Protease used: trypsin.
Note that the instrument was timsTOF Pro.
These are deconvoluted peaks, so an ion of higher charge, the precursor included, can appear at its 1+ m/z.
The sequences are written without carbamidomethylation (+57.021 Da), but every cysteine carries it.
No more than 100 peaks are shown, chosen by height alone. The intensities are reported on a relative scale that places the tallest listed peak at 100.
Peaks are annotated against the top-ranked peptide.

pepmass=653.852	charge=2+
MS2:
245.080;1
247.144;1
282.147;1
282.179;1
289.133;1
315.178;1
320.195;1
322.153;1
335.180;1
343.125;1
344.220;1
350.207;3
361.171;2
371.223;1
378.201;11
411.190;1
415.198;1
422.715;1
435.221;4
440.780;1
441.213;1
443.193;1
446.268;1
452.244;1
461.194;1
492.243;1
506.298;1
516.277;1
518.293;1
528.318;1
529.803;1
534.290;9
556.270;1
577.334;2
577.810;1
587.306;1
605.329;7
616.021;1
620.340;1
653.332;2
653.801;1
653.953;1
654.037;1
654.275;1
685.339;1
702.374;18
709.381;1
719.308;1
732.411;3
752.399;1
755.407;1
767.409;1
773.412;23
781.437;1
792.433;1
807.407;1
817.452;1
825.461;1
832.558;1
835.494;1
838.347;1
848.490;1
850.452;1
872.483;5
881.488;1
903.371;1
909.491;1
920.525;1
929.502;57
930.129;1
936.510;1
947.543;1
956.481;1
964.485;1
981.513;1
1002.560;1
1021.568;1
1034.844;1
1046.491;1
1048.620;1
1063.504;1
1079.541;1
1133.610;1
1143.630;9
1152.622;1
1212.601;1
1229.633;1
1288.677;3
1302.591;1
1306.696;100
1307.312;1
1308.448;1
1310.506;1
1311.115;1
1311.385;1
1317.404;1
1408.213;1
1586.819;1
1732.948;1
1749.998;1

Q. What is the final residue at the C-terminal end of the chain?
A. It is arginine (R).

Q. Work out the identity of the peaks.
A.
492.24,y3
773.41,y6
872.48,y7
929.50,y8
1143.63,y9
378.20,b2
435.22,b3
534.29,b4
605.33,b5
702.37,b6
289.13,y2-NH3
685.34,y5-NH3
361.17,b2-NH3
516.28,b4-H2O
350.21,a2
506.30,a4
577.33,a5
1306.70,p
282.18,int. APL

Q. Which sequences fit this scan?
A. YK(hib)GVAPLWMR [0.90]

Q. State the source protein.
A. Solute carrier family 25 member 3 (Slc25a3, Q8VEM8), residues 212 to 221.

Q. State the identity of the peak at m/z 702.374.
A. m/z 702.374 is due to b6, that is, the first 6 residues (YKGVAP), charge 1+.

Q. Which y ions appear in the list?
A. y3, y6, y7, y8 and y9.

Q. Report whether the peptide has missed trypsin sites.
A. Missed sites: 0.